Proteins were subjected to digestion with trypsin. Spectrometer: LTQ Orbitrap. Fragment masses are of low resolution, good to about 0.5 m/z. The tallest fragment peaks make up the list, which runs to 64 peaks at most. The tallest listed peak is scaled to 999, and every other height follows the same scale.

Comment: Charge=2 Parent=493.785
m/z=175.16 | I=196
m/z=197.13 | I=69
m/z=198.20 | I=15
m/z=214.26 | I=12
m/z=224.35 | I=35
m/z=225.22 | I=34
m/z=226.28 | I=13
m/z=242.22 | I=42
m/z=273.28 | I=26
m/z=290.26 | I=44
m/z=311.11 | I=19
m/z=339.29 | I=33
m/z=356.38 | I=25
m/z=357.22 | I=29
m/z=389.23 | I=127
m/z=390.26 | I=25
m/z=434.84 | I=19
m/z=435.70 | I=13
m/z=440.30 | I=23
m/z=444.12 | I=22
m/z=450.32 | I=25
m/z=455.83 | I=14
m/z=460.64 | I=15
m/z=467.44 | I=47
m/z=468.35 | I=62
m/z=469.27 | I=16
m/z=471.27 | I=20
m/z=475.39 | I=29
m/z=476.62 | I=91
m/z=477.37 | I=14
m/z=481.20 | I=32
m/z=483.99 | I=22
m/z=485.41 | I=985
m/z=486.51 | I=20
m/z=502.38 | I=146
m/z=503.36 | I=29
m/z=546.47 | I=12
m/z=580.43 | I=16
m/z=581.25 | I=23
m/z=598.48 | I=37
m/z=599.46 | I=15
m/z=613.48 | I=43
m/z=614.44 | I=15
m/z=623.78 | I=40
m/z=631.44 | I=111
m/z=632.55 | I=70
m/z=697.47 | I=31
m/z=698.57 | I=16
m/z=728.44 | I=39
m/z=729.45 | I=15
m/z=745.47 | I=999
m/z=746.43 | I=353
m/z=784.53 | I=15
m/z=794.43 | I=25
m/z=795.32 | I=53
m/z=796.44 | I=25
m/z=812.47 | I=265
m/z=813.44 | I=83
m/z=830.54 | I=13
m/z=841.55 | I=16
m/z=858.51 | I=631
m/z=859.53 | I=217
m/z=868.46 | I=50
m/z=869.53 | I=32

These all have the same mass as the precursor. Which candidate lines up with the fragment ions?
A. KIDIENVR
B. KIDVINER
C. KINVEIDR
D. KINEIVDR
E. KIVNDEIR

Selected: D, KINEIVDR.

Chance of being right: 0.99
Matched peaks:
175.16: y1
290.26: y2
389.23: y3
502.38: y4
631.44: y5
745.47: y6
858.51: y7
242.22: b2
356.38: b3
598.48: b5
697.47: b6
812.47: b7
273.28: y2-NH3
613.48: y5-H2O
728.44: y6-NH3
224.35: b2-H2O
339.29: b3-NH3
468.35: b4-NH3
794.43: b7-H2O
390.26: y3 isotope
469.27: b4-NH3 isotope
503.36: y4 isotope
599.46: b5 isotope
698.57: b6 isotope
729.45: y6-NH3 isotope
746.43: y6 isotope
813.44: b7 isotope
859.53: y7 isotope